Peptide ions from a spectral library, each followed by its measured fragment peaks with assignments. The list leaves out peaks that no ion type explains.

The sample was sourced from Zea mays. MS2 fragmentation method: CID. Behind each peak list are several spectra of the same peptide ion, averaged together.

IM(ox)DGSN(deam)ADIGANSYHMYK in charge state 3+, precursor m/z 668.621
310.174	25	y_2
433.168	23	b_4
578.270	28	y_4
630.913	20	y_17+++
685.298	34	y_12++
706.263	55	b_7
741.329	46	y_5
786.332	28	y_14++
821.287	95	b_8
872.352	93	y_16++
996.411	66	y_8-NH3
1013.438	34	y_8
1070.458	100	y_9
Confidence: near certain

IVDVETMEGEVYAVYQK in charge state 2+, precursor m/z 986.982
328.180	45	b_3
399.255	48	a_4
427.249	40	b_4
438.229	100	y_3
537.294	44	y_4
556.289	63	b_5
608.331	53	y_5
639.325	34	b_6-H2O
657.338	55	b_6
770.363	38	b_7-H2O
771.391	87	y_6
788.376	40	b_7
870.467	50	y_7
917.412	49	b_8
977.961	48	precursor-H2O++
999.502	26	y_8
1056.523	80	y_9
1185.561	54	y_10
1316.604	23	y_11
1417.650	27	y_12
Confidence: near certain

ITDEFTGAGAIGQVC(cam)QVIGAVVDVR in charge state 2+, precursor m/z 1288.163
274.182	16	y_2
389.207	36	y_3
488.276	49	y_4
587.342	50	y_5
606.269	12	b_5
658.379	20	y_6
689.306	13	b_6-H2O
707.313	22	b_6
715.400	100	y_7
764.335	10	b_7
817.361	10	b_8-H2O
828.482	49	y_8
835.372	42	b_8
892.393	16	b_9
927.550	17	y_9
945.417	9	b_10-H2O
963.429	44	b_10
1055.608	9	y_10
1076.512	52	b_11
1133.530	7	b_12
1215.636	21	y_11
1261.591	8	b_13
1279.141	12	precursor-H2O++
1314.700	9	y_12
1360.661	10	b_14
1499.786	16	y_14
Confidence: near certain